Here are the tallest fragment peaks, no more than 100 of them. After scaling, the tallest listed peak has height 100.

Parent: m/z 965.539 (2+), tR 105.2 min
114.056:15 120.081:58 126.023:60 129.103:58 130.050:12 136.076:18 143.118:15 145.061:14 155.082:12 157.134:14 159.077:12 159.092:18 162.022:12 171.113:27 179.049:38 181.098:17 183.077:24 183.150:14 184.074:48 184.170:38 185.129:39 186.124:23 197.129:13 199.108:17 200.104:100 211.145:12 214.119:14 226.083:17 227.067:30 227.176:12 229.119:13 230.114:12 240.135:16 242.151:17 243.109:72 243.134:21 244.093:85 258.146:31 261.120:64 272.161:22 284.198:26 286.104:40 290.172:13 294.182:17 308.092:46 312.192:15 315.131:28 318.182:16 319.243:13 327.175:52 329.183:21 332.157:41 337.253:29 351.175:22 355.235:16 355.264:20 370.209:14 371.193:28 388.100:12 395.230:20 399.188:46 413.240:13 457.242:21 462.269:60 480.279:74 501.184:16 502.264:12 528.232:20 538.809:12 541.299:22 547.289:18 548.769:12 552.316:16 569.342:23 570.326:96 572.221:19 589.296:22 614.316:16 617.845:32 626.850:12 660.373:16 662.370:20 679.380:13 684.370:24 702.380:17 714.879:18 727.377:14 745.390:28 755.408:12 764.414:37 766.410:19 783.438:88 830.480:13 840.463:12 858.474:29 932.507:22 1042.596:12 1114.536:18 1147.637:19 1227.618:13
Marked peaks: [(290.172, "y3 +LAS"), (1147.637, "y12"), (214.119, "b2 +NV"), (569.342, "b5 +KQV"), (684.370, "b6 +D"), (783.438, "b7 +V"), (626.850, "b12++"), (662.370, "b13++ +A"), (764.414, "b15++ +FG"), (159.077, "y2-H2O"), (272.161, "y3-H2O"), (660.373, "y7-H2O"), (552.316, "b5-NH3"), (766.410, "b7-NH3"), (538.809, "b10-H2O++"), (617.845, "b12-H2O++"), (755.408, "b15-H2O++"), (186.124, "a2"), (120.081, "imm F")]
Interpretation: NVKQVDVPTLTGAFGILAS (very likely)
Modified residues: none; Chemical formula: C87H144N22O27; Calculated mass: 1929.0571 Da; Intensity explained: 18%; Source protein: ATP synthase F(1) complex subunit delta, mitochondrial (Atp5f1d, Q9D3D9); Position in protein: 54-72; Protein's organism: Mus musculus; Neutral mass: 1929.063 Da; Residues the ladder does not order: N1-V2, K3-V5, P8-G12, F14-G15, L17-S19

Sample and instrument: Sample species: Mus musculus. Digestion protocol: none (no protease). Fragmented using HCD.